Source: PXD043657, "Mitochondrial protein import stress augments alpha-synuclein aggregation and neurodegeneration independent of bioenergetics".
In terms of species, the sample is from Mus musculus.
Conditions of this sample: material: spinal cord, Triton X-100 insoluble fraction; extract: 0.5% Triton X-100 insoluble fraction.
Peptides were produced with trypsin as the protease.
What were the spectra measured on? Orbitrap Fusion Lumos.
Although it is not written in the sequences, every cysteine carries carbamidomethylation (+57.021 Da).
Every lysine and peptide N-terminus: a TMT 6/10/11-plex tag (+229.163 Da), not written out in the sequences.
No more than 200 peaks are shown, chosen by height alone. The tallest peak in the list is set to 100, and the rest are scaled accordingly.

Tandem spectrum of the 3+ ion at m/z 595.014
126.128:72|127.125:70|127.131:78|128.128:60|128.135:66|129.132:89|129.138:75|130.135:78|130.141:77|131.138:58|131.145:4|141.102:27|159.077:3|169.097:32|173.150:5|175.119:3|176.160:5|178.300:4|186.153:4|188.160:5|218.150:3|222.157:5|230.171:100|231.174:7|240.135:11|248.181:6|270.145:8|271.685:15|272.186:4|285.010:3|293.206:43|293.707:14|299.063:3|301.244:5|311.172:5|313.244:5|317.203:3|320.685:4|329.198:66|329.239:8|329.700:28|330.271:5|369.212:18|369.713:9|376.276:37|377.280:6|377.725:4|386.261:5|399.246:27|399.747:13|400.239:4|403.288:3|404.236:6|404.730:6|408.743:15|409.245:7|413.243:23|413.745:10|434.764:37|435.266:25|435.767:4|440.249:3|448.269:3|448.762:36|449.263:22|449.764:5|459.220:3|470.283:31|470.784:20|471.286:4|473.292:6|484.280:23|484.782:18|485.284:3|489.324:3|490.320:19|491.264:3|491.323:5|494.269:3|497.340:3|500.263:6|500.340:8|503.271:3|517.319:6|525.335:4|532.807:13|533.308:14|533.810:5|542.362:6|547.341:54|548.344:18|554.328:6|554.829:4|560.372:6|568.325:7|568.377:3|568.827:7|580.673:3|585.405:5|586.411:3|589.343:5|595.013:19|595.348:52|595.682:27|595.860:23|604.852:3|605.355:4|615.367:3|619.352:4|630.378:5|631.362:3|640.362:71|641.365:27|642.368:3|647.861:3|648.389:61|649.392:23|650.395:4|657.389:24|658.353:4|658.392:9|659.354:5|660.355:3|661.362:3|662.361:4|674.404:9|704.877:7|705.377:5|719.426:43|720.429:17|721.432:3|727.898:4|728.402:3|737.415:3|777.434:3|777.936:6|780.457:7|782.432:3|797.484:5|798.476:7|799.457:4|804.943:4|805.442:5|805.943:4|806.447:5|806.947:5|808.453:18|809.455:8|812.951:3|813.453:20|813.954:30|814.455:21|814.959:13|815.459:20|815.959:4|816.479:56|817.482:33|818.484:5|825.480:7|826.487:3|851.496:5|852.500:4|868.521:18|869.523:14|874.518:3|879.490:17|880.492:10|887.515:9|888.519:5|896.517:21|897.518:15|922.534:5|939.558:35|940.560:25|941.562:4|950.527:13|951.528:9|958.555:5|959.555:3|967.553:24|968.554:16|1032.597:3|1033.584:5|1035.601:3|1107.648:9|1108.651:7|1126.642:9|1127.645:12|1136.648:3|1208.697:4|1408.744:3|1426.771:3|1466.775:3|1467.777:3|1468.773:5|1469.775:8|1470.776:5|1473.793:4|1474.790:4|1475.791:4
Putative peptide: VGRDPAAAPATGNK, 0.99
PTMs: only the fixed ones
Molecular formula: C71[13C]8H133N21[15N]2O23
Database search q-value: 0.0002
Precursor neutral mass: 1782.020 Da
Residues whose order the peaks leave open: none
Assigned peaks: tag reporter at 126.128, tag reporter at 127.125, tag reporter at 127.131, tag reporter at 128.128, tag reporter at 128.135, tag reporter at 129.132, tag reporter at 129.138, tag reporter at 130.135, tag reporter at 130.141, tag reporter at 131.138, tag reporter at 131.145, internal-PA-CO at 141.102, internal-TG at 159.077, internal-PA at 169.097, tag ion at 230.171, tag ion isotope at 231.174, internal-PAA at 240.135, internal-PAT at 270.145, b(3)^2 at 271.685, b(3)^2 isotope at 272.186, a(1) at 301.244, internal-PAAA at 311.172, b(4)-NH3^2 at 320.685, b(4)^2 at 329.198, b(1) at 329.239, b(4)^2 isotope at 329.700, b(5)-NH3^2 at 369.212, b(5)-NH3^2 isotope at 369.713, y(1) at 376.276, y(1) isotope at 377.280, b(5)^2 at 377.725, b(2) at 386.261, b(6)-H2O^2 at 404.236, b(6)-NH3^2 at 404.730, y(6)^2 at 408.743, y(6)^2 isotope at 409.245, b(6)^2 at 413.243, b(6)^2 isotope at 413.745, b(7)-NH3^2 at 440.249, b(7)^2 at 448.762, b(7)^2 isotope at 449.263, b(7)^2 2nd isotope at 449.764, y(2)-NH3 at 473.292, b(8)^2 at 484.280, b(8)^2 isotope at 484.782, b(8)^2 2nd isotope at 485.284, y(2) at 490.320, y(2) isotope at 491.323, b(3)-NH3 at 525.335, b(9)^2 at 532.807, b(9)^2 isotope at 533.308, b(9)^2 2nd isotope at 533.810, b(3) at 542.362, y(3) at 547.341, y(3) isotope at 548.344, b(10)^2 at 568.325, b(10)^2 isotope at 568.827, p-NH3^3 at 589.343, p^3 at 595.013, y(4)-H2O at 630.378, y(4)-NH3 at 631.362, b(4)-NH3 at 640.362, b(4)-NH3 isotope at 641.365, b(4)-NH3 2nd isotope at 642.368, y(4) at 648.389, y(4) isotope at 649.392, y(4) 2nd isotope at 650.395, b(4) at 657.389, b(4) isotope at 658.392, y(5) at 719.426, y(5) isotope at 720.429, y(5) 2nd isotope at 721.432, y(13)^2 at 727.898, y(13)^2 isotope at 728.402, b(5)-NH3 at 737.415, a(6) at 797.484, y(6)-H2O at 798.476, y(6)-NH3 at 799.457, b(6)-NH3 at 808.453, b(6)-NH3 isotope at 809.455, y(6) at 816.479, y(6) isotope at 817.482, y(6) 2nd isotope at 818.484, b(6) at 825.480, b(6) isotope at 826.487, a(7) at 868.521, a(7) isotope at 869.523, b(7)-NH3 at 879.490, b(7)-NH3 isotope at 880.492, y(7) at 887.515, y(7) isotope at 888.519, b(7) at 896.517, b(7) isotope at 897.518, a(8) at 939.558, a(8) isotope at 940.560, a(8) 2nd isotope at 941.562, b(8)-NH3 at 950.527, b(8)-NH3 isotope at 951.528, y(8) at 958.555, y(8) isotope at 959.555, b(8) at 967.553, b(8) isotope at 968.554, y(10) at 1126.642, y(10) isotope at 1127.645